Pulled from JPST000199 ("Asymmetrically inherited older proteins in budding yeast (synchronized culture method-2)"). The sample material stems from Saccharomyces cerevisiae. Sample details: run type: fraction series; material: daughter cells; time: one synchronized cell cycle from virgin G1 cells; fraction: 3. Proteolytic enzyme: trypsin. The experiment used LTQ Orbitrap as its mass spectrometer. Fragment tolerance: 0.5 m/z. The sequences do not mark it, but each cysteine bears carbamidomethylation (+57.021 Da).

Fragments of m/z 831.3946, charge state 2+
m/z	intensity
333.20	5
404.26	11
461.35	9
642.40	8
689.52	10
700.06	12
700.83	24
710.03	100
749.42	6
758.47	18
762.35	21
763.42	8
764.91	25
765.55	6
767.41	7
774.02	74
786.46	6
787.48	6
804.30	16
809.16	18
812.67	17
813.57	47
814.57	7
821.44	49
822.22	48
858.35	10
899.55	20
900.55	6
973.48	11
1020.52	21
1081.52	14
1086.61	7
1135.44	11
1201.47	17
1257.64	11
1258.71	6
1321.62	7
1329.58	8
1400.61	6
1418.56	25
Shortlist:
1. DKPWDTDDIDKWK	0.99
Mods: none; Calculated monoisotopic mass: 1660.7733 Da; Backbone bonds with an ion: 11 of 12; Protein match: KRR1 small subunit processome component (KRR1, P25586); Location: 8-20; Organism: Saccharomyces cerevisiae; Observed mass: 1660.775 Da; Residues whose order the peaks leave open: T6-D7
Peak labels: 710.03 y11++, 774.02 y12++, 764.91 y12-H2O++, 1418.56 y11, 700.83 y11-H2O++, 1020.52 y8, 758.47 b12++, 1201.47 b10, 804.30 y6, 1135.44 y9, 973.48 b8, 689.52 y5, 858.35 b7, 461.35 y3, 1329.58 b11, 642.40 b5, 1321.62 y10, 1086.61 b9, 787.48 y6-NH3, 749.42 b12-H2O++, 1400.61 y11-H2O, 786.46 y6-H2O, 333.20 y2